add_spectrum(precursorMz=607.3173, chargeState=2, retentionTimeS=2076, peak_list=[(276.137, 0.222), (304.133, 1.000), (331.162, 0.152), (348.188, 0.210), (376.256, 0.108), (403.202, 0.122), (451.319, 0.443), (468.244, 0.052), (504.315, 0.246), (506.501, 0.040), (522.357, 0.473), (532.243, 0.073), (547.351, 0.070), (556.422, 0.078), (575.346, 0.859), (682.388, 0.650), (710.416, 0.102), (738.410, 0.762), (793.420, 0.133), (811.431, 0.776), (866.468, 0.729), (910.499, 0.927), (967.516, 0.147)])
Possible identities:
- M(+15.99)GVVEC(+57.02)AK(+304.21), 0.99
Modified residues: oxidation on M1, carbamidomethylation on C6 and a TMTpro tag on K8 | Theoretical neutral mass: 1212.6167 Da | Precursor error: +2.7 ppm | Explained intensity: 58% | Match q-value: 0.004 | From protein: Proliferation-associated protein 2G4 (PA2G4, Q9UQ80) | Precursor neutral mass: 1212.620 Da | Order taken from the database: M1-V3
Explained peaks: 451.319 y_1, 522.357 y_2, 682.388 y_3, 811.431 y_4, 910.499 y_5, 304.133 b_3, 403.202 b_4, 532.243 b_5, 793.420 y_4-18, 468.244 b_5-64, 276.137 a_3

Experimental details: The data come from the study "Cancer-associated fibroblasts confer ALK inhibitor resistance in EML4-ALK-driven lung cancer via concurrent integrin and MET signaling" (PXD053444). Taxonomy: Homo sapiens. Sample conditions: run type: fraction series; extract: whole proteome (no phospho-enrichment); tmt channels: vehicle (DMSO) or ALK inhibitor (AL1), monoculture or coculture with fibroblasts, 4 replicates each; fraction: 07. For digestion, trypsin was used. Spectrometer: Q Exactive.